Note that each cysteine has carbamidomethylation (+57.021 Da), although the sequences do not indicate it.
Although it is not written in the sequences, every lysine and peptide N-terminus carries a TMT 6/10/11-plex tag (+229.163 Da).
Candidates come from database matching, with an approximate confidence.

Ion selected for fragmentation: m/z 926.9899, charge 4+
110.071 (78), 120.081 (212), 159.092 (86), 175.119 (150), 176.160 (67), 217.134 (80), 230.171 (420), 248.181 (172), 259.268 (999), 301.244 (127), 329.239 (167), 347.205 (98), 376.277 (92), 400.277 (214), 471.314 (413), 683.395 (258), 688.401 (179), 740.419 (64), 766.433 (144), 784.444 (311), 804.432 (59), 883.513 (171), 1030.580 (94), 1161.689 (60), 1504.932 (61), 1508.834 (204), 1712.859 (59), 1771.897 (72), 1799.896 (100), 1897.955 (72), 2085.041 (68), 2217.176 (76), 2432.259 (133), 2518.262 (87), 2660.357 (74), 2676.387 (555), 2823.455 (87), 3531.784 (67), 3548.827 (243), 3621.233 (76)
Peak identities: y1+ +R at 175.12, y3+ +TA at 347.21, y6+ +VLE at 688.40, y11+ at 1508.83, b1+ +V at 329.24, b2+ +A at 400.28, b3+ +A at 471.31, b5+ +PD at 683.40, b6+ +T at 784.44, b7+ +V at 883.51, b8+ +F at 1030.58, b16+ at 1897.96, b6-H2O+ at 766.43, a1+ at 301.24, imm(H) at 110.07, imm(F) at 120.08, imm(W) at 159.09, cleaved tag at 230.17
First choice: VAAPDTVFPFSQAESVWLPNHKDVLETAR with a sodium ion in place of a proton (+21.982 Da) (unlocalised) - possible
Measured neutral mass: 3703.930 Da

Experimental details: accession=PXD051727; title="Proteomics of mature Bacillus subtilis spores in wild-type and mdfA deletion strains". The sample material stems from Bacillus subtilis PY79. Conditions of this sample: strain: PY79; material: mature spores; extract: high pH reversed-phase peptide fraction; fraction: 6. Proteins were cut into peptides with trypsin. Mass spectrometer: Orbitrap Fusion.